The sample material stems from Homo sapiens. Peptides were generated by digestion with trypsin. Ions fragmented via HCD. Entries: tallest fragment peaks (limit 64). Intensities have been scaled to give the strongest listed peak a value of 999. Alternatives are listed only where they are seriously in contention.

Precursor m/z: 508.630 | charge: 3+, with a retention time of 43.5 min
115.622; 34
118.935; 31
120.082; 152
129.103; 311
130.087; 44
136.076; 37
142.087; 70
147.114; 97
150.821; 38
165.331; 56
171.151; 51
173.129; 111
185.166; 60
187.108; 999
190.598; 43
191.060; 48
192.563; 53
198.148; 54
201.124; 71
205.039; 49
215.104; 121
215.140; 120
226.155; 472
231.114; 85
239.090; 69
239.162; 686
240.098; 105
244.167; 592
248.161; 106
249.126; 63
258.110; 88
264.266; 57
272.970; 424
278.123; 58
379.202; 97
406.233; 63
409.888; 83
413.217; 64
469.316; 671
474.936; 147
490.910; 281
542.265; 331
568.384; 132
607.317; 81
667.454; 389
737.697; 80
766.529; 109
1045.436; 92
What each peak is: 147.114 y1 +K | 244.167 y2 +P | 469.316 y4 +PK | 568.384 y5 +V | 667.454 y6 +V | 766.529 y7 +V | 215.104 b2 +DV | 129.103 y1-18 | 130.087 y1-17 | 226.155 y2-18 | 187.108 a2
Assignment: DVQ[+0.9840]EIATVVVPKPK 95%
Modifications: deamidation on Q3
Share of listed intensity explained: 49%
Protein: Protein LLP homolog (LLPH, Q9BRT6)
Position in protein: 43-56
Residues whose order the peaks leave open: D1-V2, Q3-T7, P11-K12